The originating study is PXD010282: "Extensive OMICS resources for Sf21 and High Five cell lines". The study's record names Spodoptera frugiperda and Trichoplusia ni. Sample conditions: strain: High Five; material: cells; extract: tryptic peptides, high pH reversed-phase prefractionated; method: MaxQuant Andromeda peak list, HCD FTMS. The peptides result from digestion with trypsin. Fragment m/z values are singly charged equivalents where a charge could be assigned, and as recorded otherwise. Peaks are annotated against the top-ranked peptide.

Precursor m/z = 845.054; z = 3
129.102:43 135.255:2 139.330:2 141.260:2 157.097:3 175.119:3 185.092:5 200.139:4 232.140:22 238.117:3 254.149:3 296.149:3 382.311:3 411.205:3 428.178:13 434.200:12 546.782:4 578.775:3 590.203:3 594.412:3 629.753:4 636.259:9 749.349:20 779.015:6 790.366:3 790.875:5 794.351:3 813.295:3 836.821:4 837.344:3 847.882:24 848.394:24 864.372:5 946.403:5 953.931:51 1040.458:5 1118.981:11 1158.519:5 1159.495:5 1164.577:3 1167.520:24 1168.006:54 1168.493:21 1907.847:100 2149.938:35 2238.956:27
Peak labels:
ion	m/z
y1	175.119
b2	200.139
y2	232.140
PSAGD internal	428.178
y4	434.200
y6	636.259
y7	749.349
y14 2+	790.366
y14 2+ iso1	790.875
y15 2+	847.882
y8	864.372
y9-NH3	946.403
y17 2+	953.931
y21 2+	1118.981
y22-H2O 2+	1158.519
y22 2+	1167.520
y20	2149.938
Proposed peptide: AKPSAGDPDDRMESIVDISDSDGR 99%
Modified residues: none; Elemental formula: C101H165N31O43S; Monoisotopic mass: 2532.1398 Da; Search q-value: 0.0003; Source protein: Serine/arginine repetitive matrix protein 2-like (LOC113508830, A0A7E5X5N9); Species: Trichoplusia ni; Observed mass: 2532.140 Da; Stretches of unproven order: A1-K2, A5-D7, P8-D9, R11-V16, S19-D20, S21-D22